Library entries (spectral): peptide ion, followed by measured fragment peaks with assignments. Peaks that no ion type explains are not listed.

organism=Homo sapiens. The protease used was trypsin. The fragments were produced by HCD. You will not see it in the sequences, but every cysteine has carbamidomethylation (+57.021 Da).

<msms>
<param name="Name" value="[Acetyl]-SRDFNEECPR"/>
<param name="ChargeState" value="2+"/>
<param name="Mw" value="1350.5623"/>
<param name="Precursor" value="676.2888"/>
<moz>102.054 133.042 157.109 175.119 255.144 272.171 384.149 401.176 415.174 432.201 561.247 611.766 667.281 667.781 791.326 804.322 920.372 951.394 1048.417 1049.390 1066.423 1080.402</moz>
<rel>53 95 40 103 305 187 84 144 54 229 203 307 892 1000 158 161 289 243 72 47 290 241</rel>
<label>"a1" "imm(C(cam))" "y1-H2O" "y1" "y2-NH3" "y2" "b3-NH3" "b3" "y3-NH3" "y3" "y4" "y9^2" "p-H2O^2" "p-H2O^2 iso1" "b6" "y6" "b7" "y7" "y8-H2O" "y8-NH3" "y8" "b8"</label>
</msms>
Confidence: 99%

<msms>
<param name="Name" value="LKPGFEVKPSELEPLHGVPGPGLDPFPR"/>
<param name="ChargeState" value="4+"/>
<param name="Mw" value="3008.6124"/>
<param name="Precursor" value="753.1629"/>
<moz>225.160 242.186 255.144 302.149 383.191 431.192 449.743 504.292 516.293 526.779 530.261 537.266 556.262 620.337 620.673 631.315 658.357 673.358 778.423 778.925 801.422 898.480 899.490 923.491 923.820 930.011 955.500 979.540 980.040 1052.552 1056.052 1120.106 1151.620 1208.641</moz>
<rel>28 172 33 36 48 131 85 50 1000 234 134 181 32 35 47 49 105 28 35 38 41 57 62 225 451 37 55 48 83 724 132 31 28 91</rel>
<label>"b2-NH3" "b2" "y2-NH3" "internal PGF" "internal PGLD" "internal PGFE" "y8^2" "internal PLHGV" "y4" "y10^2" "internal PGFEV" "internal PGPGLD" "internal PSELE" "b17^3" "b17^3 iso1" "y5" "internal PGFEVK" "y13^2" "y15^2" "y15^2 iso1" "y7" "y8" "y17^2" "y26^3" "y26^3 iso1" "b17^2" "y9" "b18^2" "b18^2 iso1" "y10" "y20^2" "y21^2" "y11" "y12"</label>
</msms>
Confidence: 99%

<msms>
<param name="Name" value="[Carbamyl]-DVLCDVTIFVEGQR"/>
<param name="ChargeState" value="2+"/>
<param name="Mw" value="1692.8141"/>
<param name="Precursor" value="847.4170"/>
<moz>120.081 133.043 159.040 175.119 230.113 258.108 274.122 276.065 316.150 343.198 360.198 362.208 371.192 375.135 389.148 476.181 488.215 489.241 531.225 588.310 646.255 735.378 828.362 949.510 1048.575 1163.603 1323.634</moz>
<rel>101 68 61 194 80 1000 100 229 58 92 361 60 473 102 291 79 142 252 78 230 75 673 57 773 278 418 531</rel>
<label>"imm(F)" "imm(C(cam))" "b1" "y1" "a2" "b2" "internal LC" "internal CD" "internal DVT" "a3" "y3" "internal TIF" "b3" "internal CDV" "internal LCD" "internal CDVT" "internal VLCD" "y4" "b4" "y5" "b5" "y6" "b7-H2O" "y8" "y9" "y10" "y11"</label>
</msms>
Confidence: 99%

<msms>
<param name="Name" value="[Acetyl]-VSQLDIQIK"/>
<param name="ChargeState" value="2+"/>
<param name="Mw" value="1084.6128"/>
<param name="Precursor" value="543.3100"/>
<moz>101.070 114.090 129.101 130.085 147.112 201.122 211.107 229.116 260.194 339.163 357.173 371.224 388.253 470.257 501.338 616.363 729.449 839.497 840.477 857.506 944.536</moz>
<rel>225 1000 627 191 484 411 271 214 202 159 198 93 165 119 160 288 447 138 307 495 437</rel>
<label>"imm(Q)" "a1" "y1-H2O" "y1-NH3" "y1" "a2" "b2-H2O" "b2" "y2" "b3-H2O" "b3" "y3-NH3" "y3" "b4" "y4" "y5" "y6" "y7-H2O" "y7-NH3" "y7" "y8"</label>
</msms>
Confidence: 99%